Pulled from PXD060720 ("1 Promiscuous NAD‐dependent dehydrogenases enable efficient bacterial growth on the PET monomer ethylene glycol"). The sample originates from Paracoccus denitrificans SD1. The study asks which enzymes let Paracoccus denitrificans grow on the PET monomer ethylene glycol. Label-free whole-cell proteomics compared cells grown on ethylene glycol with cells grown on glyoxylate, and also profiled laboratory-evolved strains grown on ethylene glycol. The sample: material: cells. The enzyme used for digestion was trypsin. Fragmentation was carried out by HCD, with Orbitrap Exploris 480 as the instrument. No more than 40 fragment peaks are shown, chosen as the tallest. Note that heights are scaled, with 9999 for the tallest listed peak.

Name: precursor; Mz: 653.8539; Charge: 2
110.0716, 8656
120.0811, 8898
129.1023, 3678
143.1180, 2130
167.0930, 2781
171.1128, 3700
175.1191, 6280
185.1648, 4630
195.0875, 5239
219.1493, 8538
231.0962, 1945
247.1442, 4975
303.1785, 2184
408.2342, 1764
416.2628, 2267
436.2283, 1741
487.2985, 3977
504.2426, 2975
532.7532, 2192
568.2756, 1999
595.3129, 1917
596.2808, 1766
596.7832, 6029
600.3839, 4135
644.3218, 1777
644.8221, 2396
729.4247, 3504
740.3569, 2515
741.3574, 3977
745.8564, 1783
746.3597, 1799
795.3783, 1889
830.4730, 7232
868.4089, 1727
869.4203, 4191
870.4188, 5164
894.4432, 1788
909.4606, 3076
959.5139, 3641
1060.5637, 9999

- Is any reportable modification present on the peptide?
  Modifications to report: none.

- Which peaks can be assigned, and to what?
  [(120.0811, "imm. F"), (175.1191, "y1"), (219.1493, "a2"), (231.0962, "TE internal"), (247.1442, "b2"), (303.1785, "y3"), (416.2628, "y4"), (487.2985, "y5"), (595.3129, "y11-H2O²⁺"), (600.3839, "y6"), (729.4247, "y7"), (830.4730, "y8"), (959.5139, "y9"), (1060.5637, "y10")]

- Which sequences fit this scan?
    VFTETELALAGR (prob. 99%)

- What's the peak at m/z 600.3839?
  m/z 600.3839 is assigned as y6, that is, the last 6 residues (LALAGR), charge 1+.

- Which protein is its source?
  Holo-[acyl-carrier-protein] synthase (acpS, A1AZ41), residues 30 to 41.

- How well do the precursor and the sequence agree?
  Expected m/z 653.8537; deviation +0.3 ppm.